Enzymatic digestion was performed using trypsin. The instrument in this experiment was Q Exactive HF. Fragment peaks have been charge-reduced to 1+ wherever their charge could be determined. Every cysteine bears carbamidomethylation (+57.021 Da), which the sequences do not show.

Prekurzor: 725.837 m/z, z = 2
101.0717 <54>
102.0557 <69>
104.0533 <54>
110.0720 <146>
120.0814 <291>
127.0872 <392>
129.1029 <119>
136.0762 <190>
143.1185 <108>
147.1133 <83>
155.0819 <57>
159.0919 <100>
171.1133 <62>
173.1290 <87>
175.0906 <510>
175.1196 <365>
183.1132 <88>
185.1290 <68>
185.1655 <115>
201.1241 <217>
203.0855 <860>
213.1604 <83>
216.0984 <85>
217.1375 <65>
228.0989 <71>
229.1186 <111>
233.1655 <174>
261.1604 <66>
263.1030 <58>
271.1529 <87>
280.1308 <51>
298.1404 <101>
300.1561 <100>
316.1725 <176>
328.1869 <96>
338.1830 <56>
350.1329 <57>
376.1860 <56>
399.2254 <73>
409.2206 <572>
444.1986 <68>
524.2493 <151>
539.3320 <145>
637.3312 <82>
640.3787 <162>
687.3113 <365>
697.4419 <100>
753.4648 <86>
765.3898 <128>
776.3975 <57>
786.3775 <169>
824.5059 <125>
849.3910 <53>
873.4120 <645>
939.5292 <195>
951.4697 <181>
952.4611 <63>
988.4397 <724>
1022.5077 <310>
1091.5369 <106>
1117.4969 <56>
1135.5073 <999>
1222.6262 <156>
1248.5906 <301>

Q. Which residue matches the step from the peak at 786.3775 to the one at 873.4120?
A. A gap of 87.0345 fits serine (S), residue mass 87.0320.

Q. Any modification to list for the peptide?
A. No, there is none to report.

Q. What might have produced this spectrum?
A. AMIFDSVYDAYR (confidence 0.99)

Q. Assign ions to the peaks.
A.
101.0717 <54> n/a
102.0557 <69> n/a
104.0533 <54> M immonium
110.0720 <146> n/a
120.0814 <291> F immonium
127.0872 <392> n/a
129.1029 <119> n/a
136.0762 <190> Y immonium
143.1185 <108> n/a
147.1133 <83> n/a
155.0819 <57> n/a
159.0919 <100> n/a
171.1133 <62> n/a
173.1290 <87> n/a
175.0906 <510> a2
175.1196 <365> y1
183.1132 <88> n/a
185.1290 <68> n/a
185.1655 <115> n/a
201.1241 <217> n/a
203.0855 <860> b2
213.1604 <83> n/a
216.0984 <85> n/a
217.1375 <65> n/a
228.0989 <71> n/a
229.1186 <111> n/a
233.1655 <174> internal-IF-CO
261.1604 <66> internal-IF
263.1030 <58> internal-FD
271.1529 <87> n/a
280.1308 <51> n/a
298.1404 <101> n/a
300.1561 <100> n/a
316.1725 <176> b3
328.1869 <96> n/a
338.1830 <56> y2
350.1329 <57> internal-FDS
376.1860 <56> internal-IFD
399.2254 <73> n/a
409.2206 <572> y3
444.1986 <68> n/a
524.2493 <151> y4
539.3320 <145> n/a
637.3312 <82> n/a
640.3787 <162> n/a
687.3113 <365> y5
697.4419 <100> n/a
753.4648 <86> n/a
765.3898 <128> n/a
776.3975 <57> n/a
786.3775 <169> y6
824.5059 <125> n/a
849.3910 <53> n/a
873.4120 <645> y7
939.5292 <195> n/a
951.4697 <181> n/a
952.4611 <63> n/a
988.4397 <724> y8
1022.5077 <310> n/a
1091.5369 <106> n/a
1117.4969 <56> y9-H2O
1135.5073 <999> y9
1222.6262 <156> n/a
1248.5906 <301> y10

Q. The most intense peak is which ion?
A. The annotation at m/z 1135.5073 is y9, which stands for the last 9 residues (FDSVYDAYR), charge 1+.

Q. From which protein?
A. Elongation factor 4 (lepA, A0ABY3Z7Y4), residues 211 to 222.

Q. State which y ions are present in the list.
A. y1, y2, y3, y4, y5, y6, y7, y8, y9 and y10.